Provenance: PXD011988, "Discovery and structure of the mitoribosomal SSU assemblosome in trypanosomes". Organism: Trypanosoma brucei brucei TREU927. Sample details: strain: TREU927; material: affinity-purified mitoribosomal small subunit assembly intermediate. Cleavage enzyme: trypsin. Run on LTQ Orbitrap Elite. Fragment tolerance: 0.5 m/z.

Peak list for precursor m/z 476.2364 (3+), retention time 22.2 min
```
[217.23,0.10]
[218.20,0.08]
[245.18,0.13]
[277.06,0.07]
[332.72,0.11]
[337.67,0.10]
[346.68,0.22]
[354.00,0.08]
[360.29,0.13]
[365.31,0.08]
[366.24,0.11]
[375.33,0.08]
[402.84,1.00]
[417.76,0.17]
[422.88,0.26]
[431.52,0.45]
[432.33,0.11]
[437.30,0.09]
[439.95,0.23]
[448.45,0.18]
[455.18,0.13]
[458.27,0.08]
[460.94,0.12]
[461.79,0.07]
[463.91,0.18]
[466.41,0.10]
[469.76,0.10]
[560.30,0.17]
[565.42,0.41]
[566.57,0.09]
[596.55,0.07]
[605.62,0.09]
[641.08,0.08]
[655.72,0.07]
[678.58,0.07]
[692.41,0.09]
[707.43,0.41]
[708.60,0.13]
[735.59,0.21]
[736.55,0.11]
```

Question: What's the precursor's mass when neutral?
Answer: 1425.687 Da, which is the difference m/z − 1.00728 multiplied by 3.

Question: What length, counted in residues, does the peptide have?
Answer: The peptide is 13 residues long.

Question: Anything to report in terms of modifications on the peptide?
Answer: Yes, modified as follows: carbamidomethylation on C1 and carbamidomethylation on C6.

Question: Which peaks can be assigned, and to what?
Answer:
| m/z | ion |
|---|---|
| 365.31 | y3+ +FAK |
| 565.42 | y5+ +SL |
| 678.58 | y6+ +L |
| 735.59 | y7+ +G |
| 448.45 | y8++ +C(+57.02) |
| 692.41 | b6+ |
| 346.68 | b6++ |
| 375.33 | b7++ +G |
| 431.52 | b8++ +L |
| 605.62 | b11++ +SLF |
| 641.08 | b12++ +A |
| 458.27 | b4-NH3+ |
| 337.67 | b6-H2O++ |
| 366.24 | b7-H2O++ |
| 466.41 | b9-H2O++ |
| 422.88 | b8-H2O++ or y12+++ |
| 566.57 | y5+ M+1 |
| 736.55 | y7+ M+1 |

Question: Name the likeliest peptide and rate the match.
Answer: C(+57.02)RGTGC(+57.02)GLSLFAK
Conf.: 99%
Competing matches: none

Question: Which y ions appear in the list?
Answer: y3, y5, y6, y7 and y8.

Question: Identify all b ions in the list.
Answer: b6, b7, b8, b11 and b12.

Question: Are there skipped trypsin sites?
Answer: 1 altogether: after R2.